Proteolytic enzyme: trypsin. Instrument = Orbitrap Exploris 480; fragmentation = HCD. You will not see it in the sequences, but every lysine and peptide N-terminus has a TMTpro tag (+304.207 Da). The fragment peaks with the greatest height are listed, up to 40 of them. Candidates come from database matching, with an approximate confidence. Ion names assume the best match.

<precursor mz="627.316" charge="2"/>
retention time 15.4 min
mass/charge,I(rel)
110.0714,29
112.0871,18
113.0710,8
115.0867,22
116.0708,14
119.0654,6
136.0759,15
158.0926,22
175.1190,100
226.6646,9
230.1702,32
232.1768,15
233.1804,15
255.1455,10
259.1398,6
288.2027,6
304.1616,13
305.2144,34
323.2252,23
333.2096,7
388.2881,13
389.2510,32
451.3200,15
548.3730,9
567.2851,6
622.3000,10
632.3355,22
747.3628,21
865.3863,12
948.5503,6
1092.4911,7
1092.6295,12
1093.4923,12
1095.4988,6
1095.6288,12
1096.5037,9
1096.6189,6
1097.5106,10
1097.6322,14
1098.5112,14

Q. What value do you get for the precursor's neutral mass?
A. Computed: 1252.617 Da. Method: (m/z − 1.00728) × 2.

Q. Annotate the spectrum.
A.
ion	m/z
y1	175.1190
y3	389.2510
y5	632.3355
y6	747.3628
b3	622.3000
b5	865.3863
y1-NH3	158.0926
y2-NH3	259.1398
immonium R-NH3	112.0871
whole tag	305.2144

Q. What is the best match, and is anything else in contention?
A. SDDQDLTR (confident)

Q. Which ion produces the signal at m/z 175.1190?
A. m/z 175.1190, ion y1, the last residue (R), charge 1+.

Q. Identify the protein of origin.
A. Mediator of RNA polymerase II transcription subunit 16 (MED16, Q9Y2X0), residues 53 to 60.

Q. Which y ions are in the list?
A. y1, y3, y5 and y6.

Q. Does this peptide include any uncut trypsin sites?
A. Zero missed sites.